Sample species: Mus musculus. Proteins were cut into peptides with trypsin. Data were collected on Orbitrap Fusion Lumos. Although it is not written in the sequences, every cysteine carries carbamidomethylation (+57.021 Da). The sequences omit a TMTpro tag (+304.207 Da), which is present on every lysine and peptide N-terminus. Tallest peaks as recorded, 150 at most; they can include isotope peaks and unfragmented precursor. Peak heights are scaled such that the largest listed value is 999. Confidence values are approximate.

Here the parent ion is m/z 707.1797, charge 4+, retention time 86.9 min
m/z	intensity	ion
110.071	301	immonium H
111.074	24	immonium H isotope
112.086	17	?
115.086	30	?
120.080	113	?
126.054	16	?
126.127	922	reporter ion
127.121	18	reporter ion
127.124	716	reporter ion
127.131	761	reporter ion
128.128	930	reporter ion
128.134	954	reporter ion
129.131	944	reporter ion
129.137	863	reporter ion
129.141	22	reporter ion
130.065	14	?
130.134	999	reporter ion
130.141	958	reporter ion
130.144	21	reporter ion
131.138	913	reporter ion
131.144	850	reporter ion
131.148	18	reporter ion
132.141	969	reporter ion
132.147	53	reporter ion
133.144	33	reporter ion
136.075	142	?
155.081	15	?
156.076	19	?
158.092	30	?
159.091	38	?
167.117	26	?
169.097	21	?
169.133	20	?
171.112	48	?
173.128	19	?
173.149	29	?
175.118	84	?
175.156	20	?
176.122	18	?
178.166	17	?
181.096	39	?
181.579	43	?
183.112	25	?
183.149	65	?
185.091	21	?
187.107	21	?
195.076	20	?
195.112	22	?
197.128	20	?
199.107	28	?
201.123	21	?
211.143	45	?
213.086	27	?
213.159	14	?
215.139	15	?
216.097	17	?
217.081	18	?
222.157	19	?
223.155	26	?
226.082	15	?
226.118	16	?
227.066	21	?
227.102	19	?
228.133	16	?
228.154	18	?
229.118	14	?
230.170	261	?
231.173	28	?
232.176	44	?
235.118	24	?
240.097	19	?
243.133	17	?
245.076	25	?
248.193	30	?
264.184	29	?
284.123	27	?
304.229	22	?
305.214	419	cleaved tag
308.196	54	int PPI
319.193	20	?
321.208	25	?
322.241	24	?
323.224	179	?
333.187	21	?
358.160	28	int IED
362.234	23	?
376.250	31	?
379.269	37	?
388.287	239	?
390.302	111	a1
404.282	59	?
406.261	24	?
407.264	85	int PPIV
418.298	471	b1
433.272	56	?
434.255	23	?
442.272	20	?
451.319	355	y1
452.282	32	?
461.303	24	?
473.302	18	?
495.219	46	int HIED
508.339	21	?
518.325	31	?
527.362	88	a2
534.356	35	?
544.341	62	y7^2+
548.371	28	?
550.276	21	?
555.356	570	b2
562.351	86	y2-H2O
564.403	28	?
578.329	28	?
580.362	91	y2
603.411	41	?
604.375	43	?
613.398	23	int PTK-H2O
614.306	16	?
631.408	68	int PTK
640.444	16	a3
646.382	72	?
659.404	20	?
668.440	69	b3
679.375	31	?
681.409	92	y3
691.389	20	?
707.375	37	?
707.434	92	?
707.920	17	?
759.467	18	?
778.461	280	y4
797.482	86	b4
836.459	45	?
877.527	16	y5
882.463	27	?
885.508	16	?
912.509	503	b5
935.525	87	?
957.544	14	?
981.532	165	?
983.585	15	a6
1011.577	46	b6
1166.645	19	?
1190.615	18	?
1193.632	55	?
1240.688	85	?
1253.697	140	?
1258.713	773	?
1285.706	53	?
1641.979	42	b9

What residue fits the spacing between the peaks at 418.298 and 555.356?
Delta = 137.058; match: histidine (H) (residue mass 137.059).

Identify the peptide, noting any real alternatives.
LHIEDVPTKPPIVPTEK (confident)

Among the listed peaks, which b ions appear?
b1, b2, b3, b4, b5, b6 and b9.